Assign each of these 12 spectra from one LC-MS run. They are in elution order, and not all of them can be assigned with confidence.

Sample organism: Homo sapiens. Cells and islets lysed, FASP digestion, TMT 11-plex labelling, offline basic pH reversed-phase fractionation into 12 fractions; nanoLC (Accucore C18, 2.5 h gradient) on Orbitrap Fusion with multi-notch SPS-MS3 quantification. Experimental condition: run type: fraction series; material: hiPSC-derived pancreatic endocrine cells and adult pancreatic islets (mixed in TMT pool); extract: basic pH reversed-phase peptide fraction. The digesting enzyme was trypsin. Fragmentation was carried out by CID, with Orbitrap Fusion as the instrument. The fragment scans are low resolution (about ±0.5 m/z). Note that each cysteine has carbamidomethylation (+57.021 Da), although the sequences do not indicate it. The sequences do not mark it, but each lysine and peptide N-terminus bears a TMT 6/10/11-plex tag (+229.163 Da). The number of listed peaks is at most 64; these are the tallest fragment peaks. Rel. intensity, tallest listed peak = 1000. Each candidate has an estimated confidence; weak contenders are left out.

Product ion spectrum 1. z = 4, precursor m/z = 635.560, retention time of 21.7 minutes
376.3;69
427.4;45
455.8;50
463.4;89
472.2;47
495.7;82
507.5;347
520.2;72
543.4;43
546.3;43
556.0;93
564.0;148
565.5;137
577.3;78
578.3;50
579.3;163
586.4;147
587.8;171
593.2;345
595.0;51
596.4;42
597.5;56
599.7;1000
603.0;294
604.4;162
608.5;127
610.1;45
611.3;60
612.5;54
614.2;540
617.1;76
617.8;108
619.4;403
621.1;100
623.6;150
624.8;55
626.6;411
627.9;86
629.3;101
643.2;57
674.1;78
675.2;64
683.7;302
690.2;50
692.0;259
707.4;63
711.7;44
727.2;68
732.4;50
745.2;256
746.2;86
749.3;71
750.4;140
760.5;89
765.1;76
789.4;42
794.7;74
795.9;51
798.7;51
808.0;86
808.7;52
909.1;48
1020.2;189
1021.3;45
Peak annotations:
mz,ion
614.2,y5
463.4,y8++ +PTL
564.0,y10++ +NS
627.9,y11++ +Q
692.0,y12++ +Q
760.5,y13++ +H
507.5,y13+++
472.2,b2 +LE
745.2,b5 +ASD
1020.2,b7 +CD
579.3,b8++ +H
707.4,b10++ +QQ
808.0,b12++ +NS
746.2,b5 isotope
1021.3,b7 isotope
Candidates: {"LEASDCDHQQNSPTLERPGR": "99%"}
PTMs: only the fixed ones
Calculated mass: 2538.2084 Da
Matched intensity: 29%
Source protein: Nicotinamide/nicotinic acid mononucleotide adenylyltransferase 1 (NMNAT1, Q9HAN9)

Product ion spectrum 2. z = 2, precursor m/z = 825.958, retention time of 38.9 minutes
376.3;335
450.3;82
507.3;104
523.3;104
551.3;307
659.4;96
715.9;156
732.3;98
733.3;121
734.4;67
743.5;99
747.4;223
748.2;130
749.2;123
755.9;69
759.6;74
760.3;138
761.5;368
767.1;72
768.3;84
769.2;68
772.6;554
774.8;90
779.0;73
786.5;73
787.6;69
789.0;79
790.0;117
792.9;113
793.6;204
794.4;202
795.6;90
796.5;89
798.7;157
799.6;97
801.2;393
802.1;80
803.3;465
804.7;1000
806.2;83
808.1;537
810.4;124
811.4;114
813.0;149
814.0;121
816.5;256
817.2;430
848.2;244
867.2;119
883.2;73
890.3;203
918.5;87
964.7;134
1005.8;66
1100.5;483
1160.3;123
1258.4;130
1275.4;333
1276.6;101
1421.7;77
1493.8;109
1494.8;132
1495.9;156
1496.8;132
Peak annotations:
mz,ion
376.3,y1 +K
803.3,y5
890.3,y6 +S
1100.5,y8 +PI
450.3,b2 +YG
551.3,b3 +T
761.5,b5 +PI
848.2,b6 +S
1160.3,b9 +PQS
1275.4,b10 +D
786.5,y5-NH3
523.3,a3
733.3,a5
1258.4,y10 or b10-NH3
817.2,parent-H2O++
1276.6,b10 isotope
Candidates: {"YGTPISPQSDK": "99%"}
PTMs: only the fixed ones
Calculated mass: 1649.9030 Da
Matched intensity: 34%
Source protein: Lecithin retinol acyltransferase (LRAT, O95237)

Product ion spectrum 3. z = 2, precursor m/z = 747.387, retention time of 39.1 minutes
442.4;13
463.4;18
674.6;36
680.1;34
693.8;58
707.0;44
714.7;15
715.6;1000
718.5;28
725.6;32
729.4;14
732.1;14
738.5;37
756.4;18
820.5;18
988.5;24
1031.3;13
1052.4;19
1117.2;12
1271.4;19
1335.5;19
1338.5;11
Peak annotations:
mz,ion
820.5,b5
738.5,parent-H2O++
Candidates: {"M[Oxidation]NSLEMTPAVR": "90%"}
PTMs: oxidation on M1
Calculated mass: 1492.7581 Da
Matched intensity: 4%
Source protein: Heme oxygenase 1 (HMOX1, P09601)

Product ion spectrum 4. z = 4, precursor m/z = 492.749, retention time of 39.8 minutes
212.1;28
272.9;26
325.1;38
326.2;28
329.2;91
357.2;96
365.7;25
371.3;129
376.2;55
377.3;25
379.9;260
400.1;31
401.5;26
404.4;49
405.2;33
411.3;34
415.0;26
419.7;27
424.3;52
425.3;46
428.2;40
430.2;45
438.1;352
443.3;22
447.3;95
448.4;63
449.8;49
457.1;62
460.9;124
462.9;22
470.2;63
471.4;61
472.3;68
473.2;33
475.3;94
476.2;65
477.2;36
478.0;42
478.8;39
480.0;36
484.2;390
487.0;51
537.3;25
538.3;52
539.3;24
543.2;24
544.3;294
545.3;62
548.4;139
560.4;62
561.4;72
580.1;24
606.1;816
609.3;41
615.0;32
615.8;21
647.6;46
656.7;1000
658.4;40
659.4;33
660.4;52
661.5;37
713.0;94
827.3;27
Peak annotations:
mz,ion
472.3,y3 +CHR
609.3,y4 +H
548.4,y8++
606.1,y9++ +D
656.7,y10++ +T
438.1,y10+++
713.0,y11++ +I
430.2,b2 +SL
544.3,b3 +N
329.2,b4++ +I
379.9,b5++ +T
545.3,b3 isotope
Candidates: {"SLNITDNCVIHCHR": "98%"}
PTMs: only the fixed ones
Calculated mass: 1966.9668 Da
Matched intensity: 54%
Source protein: Transmembrane and ubiquitin-like domain-containing protein 2 (TMUB2, Q71RG4)

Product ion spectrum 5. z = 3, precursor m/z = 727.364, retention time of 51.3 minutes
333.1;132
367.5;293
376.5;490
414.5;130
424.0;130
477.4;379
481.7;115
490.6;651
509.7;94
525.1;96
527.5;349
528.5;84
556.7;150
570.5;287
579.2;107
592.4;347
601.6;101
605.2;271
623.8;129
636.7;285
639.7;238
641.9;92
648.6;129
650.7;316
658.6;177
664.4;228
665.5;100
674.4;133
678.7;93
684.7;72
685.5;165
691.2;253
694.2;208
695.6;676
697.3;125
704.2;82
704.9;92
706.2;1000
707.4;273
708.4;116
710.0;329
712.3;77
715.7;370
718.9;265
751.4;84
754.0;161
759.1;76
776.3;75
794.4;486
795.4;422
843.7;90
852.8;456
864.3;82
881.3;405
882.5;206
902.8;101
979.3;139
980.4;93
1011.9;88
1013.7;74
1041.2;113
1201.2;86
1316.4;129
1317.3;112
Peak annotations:
mz,ion
477.4,y2 +TK
592.4,y3 +D
794.4,y5 +SD
881.3,y6 +S
601.6,y8++ +CC
1316.4,y9 +D
715.7,y10++ +I
759.1,y11++ +S
414.5,b2 +AI
527.5,b3 +L
664.4,b4 +H
751.4,b5 +S
490.6,b7++ +ID
570.5,b8++ +C
650.7,b9++ +C
694.2,b10++ +S
852.8,b13++ +SDD
902.8,b14++ +T
776.3,y5-H2O
843.7,b13-H2O++
376.5,y1 or b5++
528.5,b3 isotope
665.5,b4 isotope
1317.3,y9 isotope
Candidates: {"AILHSIDCCSSDDTK": "99%"}
PTMs: only the fixed ones
Calculated mass: 2179.0655 Da
Matched intensity: 44%
Source protein: Actin-related protein 8 (ACTR8, Q9H981)

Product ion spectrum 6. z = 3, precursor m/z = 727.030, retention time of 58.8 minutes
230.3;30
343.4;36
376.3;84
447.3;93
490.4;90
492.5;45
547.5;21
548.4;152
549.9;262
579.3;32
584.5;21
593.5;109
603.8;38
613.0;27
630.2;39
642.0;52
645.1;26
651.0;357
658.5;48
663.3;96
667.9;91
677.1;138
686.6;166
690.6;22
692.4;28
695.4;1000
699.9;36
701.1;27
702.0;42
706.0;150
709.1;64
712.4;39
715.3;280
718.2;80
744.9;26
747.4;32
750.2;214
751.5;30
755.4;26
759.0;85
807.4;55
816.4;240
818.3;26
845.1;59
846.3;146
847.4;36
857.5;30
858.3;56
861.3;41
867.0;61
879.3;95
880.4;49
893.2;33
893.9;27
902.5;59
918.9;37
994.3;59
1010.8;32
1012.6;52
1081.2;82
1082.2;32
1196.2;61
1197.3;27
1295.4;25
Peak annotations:
mz,ion
376.3,y1 +K
447.3,y2 +A
548.4,y3 +T
663.3,y4 +D
750.2,y5 +S
879.3,y6 +E
994.3,y7 +D
747.4,y11++
918.9,y14++ +FPV
490.4,b2 +LF
846.3,b5 +PVC
549.9,b7++ +HD
593.5,b8++ +S
651.0,b9++ +D
715.3,b10++ +E
759.0,b11++ +S
816.4,b12++ +D
867.0,b13++ +T
902.5,b14++ +A
861.3,y6-H2O
847.4,b5 isotope
880.4,y6 isotope
Candidates: {"LFPVCHDSDESDTAK": "99%"}
PTMs: only the fixed ones
Calculated mass: 2178.0669 Da
Matched intensity: 47%
Source protein: DNA (cytosine-5)-methyltransferase 3A (DNMT3A, Q9Y6K1)

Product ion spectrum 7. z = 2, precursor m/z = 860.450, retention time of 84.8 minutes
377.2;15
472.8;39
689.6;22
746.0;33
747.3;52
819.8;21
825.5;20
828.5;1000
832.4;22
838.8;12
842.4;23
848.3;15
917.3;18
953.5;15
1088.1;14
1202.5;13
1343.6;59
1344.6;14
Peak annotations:
mz,ion
1343.6,y12
377.2,b1 +M[Oxidation]
1344.6,y12 isotope
Candidates: {"M[Oxidation]PACNIMLLGAQR": "55%"}

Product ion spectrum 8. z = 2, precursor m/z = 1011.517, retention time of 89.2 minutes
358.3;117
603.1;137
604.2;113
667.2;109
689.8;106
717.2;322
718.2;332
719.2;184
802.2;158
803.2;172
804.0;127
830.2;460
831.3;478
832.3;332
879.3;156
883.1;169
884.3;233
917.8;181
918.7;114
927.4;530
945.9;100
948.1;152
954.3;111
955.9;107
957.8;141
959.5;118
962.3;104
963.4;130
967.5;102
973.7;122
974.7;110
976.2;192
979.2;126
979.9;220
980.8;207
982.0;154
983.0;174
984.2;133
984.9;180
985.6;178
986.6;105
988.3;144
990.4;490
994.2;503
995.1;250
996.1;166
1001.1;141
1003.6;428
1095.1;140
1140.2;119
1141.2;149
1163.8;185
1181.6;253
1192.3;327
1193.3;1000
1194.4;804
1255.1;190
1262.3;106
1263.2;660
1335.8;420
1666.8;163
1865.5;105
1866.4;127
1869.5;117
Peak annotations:
mz,ion
667.2,y5
883.1,y7 +SE
1192.3,y10 +PLV
358.3,b1 +Q
603.1,b3 +MN
717.2,b4 +N
830.2,b5 +I
927.4,b6 +P
1666.8,b13-H2O
802.2,a5
Candidates: {"QMNNIPLVSETNNYR": "90%"}
PTMs: only the fixed ones
Calculated mass: 2021.0203 Da
Matched intensity: 17%
Source protein: Kelch repeat and BTB domain-containing protein 6 (KBTBD6, Q86V97)

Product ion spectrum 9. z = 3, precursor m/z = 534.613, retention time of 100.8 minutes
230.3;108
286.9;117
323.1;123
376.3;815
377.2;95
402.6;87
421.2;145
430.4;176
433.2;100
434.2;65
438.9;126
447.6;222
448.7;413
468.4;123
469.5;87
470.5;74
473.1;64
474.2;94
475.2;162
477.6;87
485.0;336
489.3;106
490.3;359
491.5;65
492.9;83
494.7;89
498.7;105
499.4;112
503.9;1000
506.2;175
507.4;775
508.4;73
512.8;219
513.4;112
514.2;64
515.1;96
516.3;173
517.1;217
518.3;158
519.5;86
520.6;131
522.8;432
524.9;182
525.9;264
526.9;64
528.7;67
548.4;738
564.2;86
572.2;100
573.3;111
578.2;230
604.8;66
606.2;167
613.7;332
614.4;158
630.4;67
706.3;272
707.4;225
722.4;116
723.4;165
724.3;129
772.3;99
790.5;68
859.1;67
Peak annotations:
mz,ion
376.3,y1 +K
507.4,y2 +M
498.7,y7++
564.2,y8++ +M
475.2,b2 +NM
606.2,b3 +M
790.5,b5 +PS
512.8,b7++ +SF
548.4,b8++ +A
613.7,b9++ +M
489.3,y2-H2O
503.9,b7-H2O++
604.8,b9-H2O++
578.2,y3 or a3
528.7,parent-H2O+++
377.2,y1 isotope
508.4,y2 isotope
Candidates: {"NMMPSSFAMK": "99%"}
PTMs: only the fixed ones
Calculated mass: 1600.8181 Da
Matched intensity: 42%
Source protein: Ribosome quality control complex subunit NEMF (NEMF, O60524)

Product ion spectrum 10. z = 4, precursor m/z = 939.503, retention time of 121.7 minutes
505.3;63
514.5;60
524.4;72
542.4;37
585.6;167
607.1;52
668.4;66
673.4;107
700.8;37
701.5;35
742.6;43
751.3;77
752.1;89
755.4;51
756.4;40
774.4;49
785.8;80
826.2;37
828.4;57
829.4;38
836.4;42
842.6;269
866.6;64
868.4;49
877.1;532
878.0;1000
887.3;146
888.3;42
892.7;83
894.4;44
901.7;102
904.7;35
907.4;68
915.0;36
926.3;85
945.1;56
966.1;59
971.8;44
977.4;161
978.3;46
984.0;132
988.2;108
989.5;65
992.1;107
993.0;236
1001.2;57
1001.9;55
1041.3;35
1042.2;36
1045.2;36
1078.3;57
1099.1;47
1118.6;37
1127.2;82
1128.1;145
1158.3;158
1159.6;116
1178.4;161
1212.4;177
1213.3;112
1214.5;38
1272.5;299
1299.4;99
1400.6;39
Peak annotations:
mz,ion
755.4,y4
1212.4,y9
877.1,y12++ +PSK
977.4,y14++ +SL
1099.1,y16++ +DQ
752.1,y17+++ +G
1178.4,y18++ +T
1299.4,y20++ +NQ
673.4,b5
774.4,b6 +T
887.3,b7 +L
988.2,b8 +T
1158.3,b10 +GI
1272.5,b11 +N
1400.6,b12 +Q
901.7,b16++
888.3,b7 isotope
1213.3,y9 isotope
Candidates: {"ATDGVTLTGINQTGDQSLPSKPSSVSSYEK": "99%"}
PTMs: only the fixed ones
Calculated mass: 3753.9881 Da
Matched intensity: 37%
Source protein: Isoform 2 of Protein kinase C and casein kinase substrate in neurons protein 2 (PACSIN2, Q9UNF0-2)

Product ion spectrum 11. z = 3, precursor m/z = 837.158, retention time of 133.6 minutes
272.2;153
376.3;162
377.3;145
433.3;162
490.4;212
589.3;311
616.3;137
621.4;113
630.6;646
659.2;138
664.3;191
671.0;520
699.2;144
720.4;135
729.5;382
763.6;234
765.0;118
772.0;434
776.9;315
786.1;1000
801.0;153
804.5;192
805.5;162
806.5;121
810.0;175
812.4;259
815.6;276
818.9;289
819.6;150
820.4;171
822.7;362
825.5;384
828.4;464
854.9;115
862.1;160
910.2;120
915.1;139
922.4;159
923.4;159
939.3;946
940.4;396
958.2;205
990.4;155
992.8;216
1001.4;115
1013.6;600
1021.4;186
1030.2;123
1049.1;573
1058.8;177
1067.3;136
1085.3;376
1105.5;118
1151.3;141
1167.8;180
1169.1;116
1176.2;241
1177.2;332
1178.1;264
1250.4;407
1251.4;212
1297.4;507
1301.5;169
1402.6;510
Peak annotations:
mz,ion
939.3,y9
804.5,y13++
854.9,y14++ +T
990.4,y17++ +TGL
630.6,b8++
729.5,b10++ +PT
786.1,b11++ +L
922.4,y9-NH3
720.4,b10-H2O++
776.9,b11-H2O++
825.5,b12-H2O++ or y8-NH3
940.4,y9 isotope
Candidates: {"TQATGLTKPTLPPSPLMAAR": "90%"}
PTMs: only the fixed ones
Calculated mass: 2508.4504 Da
Matched intensity: 28%
Source protein: Rho GTPase-activating protein 8 (ARHGAP8, P85298)

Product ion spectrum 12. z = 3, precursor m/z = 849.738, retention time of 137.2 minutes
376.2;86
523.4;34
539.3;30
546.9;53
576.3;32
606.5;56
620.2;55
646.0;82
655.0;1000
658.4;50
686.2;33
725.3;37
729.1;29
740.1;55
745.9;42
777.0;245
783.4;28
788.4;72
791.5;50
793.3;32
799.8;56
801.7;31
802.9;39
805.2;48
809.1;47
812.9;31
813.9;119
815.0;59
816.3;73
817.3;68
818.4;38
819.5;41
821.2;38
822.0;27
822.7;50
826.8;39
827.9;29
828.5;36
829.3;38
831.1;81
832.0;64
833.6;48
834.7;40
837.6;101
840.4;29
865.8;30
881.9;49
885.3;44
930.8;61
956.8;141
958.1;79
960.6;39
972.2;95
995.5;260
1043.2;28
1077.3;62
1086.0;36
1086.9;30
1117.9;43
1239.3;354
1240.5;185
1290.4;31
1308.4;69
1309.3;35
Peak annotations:
mz,ion
376.2,y1 +K
725.3,y4 +DSF
885.3,y5 +C
972.2,y6 +S
1043.2,y7 +A
1308.4,y10 +PPA
655.0,y10++
777.0,y12++ +PF
995.5,b6
1239.3,b8 +PF
646.0,y10-H2O++ or y10-NH3++
1240.5,b8 isotope
1309.3,y10 isotope
Candidates: {"M[Oxidation]CTEDLPFPPAASCDSFK": "99%"}
PTMs: oxidation on M1
Calculated mass: 2546.1897 Da
Matched intensity: 50%
Source protein: Phosphatidylserine decarboxylase proenzyme, mitochondrial (PISD, Q9UG56)